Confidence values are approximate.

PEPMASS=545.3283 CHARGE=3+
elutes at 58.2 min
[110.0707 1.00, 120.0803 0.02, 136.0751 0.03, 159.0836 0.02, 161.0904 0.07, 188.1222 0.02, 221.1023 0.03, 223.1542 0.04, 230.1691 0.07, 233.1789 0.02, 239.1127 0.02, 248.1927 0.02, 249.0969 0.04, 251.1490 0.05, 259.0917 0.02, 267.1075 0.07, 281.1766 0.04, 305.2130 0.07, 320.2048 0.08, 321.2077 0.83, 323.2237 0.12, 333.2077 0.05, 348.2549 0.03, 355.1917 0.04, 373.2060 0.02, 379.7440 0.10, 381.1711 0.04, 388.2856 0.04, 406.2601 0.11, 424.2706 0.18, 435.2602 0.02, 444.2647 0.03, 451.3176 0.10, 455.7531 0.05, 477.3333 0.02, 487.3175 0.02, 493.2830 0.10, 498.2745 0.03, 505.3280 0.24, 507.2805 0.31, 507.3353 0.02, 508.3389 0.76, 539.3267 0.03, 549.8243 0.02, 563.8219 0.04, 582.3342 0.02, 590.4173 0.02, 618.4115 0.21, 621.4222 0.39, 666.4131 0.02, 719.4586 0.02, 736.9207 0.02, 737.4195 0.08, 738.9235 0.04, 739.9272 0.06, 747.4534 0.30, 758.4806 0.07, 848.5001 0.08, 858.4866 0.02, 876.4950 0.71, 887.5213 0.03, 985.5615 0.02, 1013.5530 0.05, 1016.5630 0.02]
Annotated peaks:
* 110.0707 = Imm-H
* 223.1542 = internal HL-CO
* 239.1127 = internal EH-CO
* 249.0969 = internal EH-H2O
* 251.1490 = internal HL
* 259.0917 = internal EE
* 267.1075 = internal EH
* 305.2130 = tag ion
* 379.7440 = y4++
* 406.2601 = b1
* 435.2602 = y5-H2O++
* 444.2647 = y5++
* 451.3176 = y1
* 477.3333 = a2
* 487.3175 = b2-H2O
* 498.2745 = b6-H2O++
* 505.3280 = b2
* 507.2805 = b6++
* 508.3389 = y2
* 539.3267 = precursor-H2O+++
* 563.8219 = b7++
* 590.4173 = a3
* 618.4115 = b3
* 621.4222 = y3
* 719.4586 = a4
* 747.4534 = b4
* 758.4806 = y4
* 848.5001 = a5
* 858.4866 = b5-H2O
* 876.4950 = b5
* 887.5213 = y5
* 985.5615 = a6
* 1013.5530 = b6
* 1016.5630 = y6
Sequences that fit:
- (+304.21)-TVIEEHLGK(+304.21) (prob. 99%)
Modified residues: a TMTpro tag on the N-terminus and a TMTpro tag on K9 | Monoisotopic mass: 1632.9696 Da | Matched intensity: 69% | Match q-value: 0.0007 | Protein: Ribosomal protein uL30-like (RPL7L1, Q6DKI1) | Protein positions: 180-188 | Species: Homo sapiens | Cleavage: one end was not made by the enzyme | Order not fixed by the main ion series: none

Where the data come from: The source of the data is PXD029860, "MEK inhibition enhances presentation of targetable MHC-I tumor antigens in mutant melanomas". Source organism: Homo sapiens. Sample details: strain: SK-MEL-28; material: melanoma cells. The enzyme used for digestion was trypsin. Acquisition: HCD on Orbitrap Exploris 480.